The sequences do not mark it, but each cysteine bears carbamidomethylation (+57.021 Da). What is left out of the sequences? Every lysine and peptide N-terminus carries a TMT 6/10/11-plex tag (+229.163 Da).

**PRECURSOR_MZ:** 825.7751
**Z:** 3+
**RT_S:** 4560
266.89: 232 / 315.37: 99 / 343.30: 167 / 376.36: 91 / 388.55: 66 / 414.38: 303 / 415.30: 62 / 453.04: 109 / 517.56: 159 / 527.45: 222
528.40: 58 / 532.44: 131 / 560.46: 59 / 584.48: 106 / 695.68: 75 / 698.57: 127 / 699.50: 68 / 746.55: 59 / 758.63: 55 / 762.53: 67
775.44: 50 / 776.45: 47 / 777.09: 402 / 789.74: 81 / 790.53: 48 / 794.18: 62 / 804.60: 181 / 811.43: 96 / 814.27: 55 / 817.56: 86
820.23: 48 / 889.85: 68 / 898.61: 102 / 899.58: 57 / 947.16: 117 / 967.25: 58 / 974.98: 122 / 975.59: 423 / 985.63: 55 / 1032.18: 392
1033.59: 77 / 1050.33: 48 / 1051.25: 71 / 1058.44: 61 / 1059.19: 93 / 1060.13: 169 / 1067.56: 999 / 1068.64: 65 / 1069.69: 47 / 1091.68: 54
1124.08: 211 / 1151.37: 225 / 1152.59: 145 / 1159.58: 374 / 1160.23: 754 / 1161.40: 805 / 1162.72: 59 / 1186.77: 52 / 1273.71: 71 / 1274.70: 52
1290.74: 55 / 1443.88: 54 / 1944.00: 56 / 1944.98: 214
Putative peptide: IALGNEASTVQEEEQDRK - near certain
Mods: only the fixed ones
Elemental formula: C98[13C]8H177N27[15N]2O38
Precursor error: +0.7 ppm
Explained intensity: 31%
From protein: Serine/threonine-protein kinase Nek3 (NEK3, P51956)
Residues: 300-317
Organism: Homo sapiens
Measured neutral mass: 2474.303 Da
Order not shown by the fragments: E6-A7, Q15-D16
Interpreted peaks: 376.36 [y1] | 532.44 [y2] | 266.89 [y2²⁺] | 775.44 [y4] | 388.55 [y4²⁺] | 453.04 [y5²⁺] | 1033.59 [y6] | 517.56 [y6²⁺] | 1162.72 [y7] | 1290.74 [y8] | 695.68 [y9²⁺] | 789.74 [y11²⁺] | 889.85 [y13²⁺] | 974.98 [y15²⁺] | 343.30 [b1] | 414.38 [b2] | 527.45 [b3] | 584.48 [b4] | 698.57 [b5] | 898.61 [b7] | 985.63 [b8] | 1944.00 [b16] | 1273.71 [y8-NH3] | 315.37 [a1] | 415.30 [b2+i] | 528.40 [b3+i] | 699.50 [b5+i] | 899.58 [b7+i] | 1274.70 [y8-NH3+i]

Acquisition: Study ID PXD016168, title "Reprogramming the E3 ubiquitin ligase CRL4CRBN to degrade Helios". The origin of the sample is Homo sapiens. Experimental condition: run type: fraction series; strain: Jurkat; material: cells; health: T-cell acute lymphoblastic leukemia cell line; time: 4 hours; tmt channels: vehicle (DMSO) x3, ALV1 1 µM, ALV2 1 µM; fraction: 13. Proteolysis: trypsin. The instrument in this experiment was Orbitrap Fusion Lumos; ions were fragmented by CID. The fragment scans are low resolution (about ±0.5 m/z).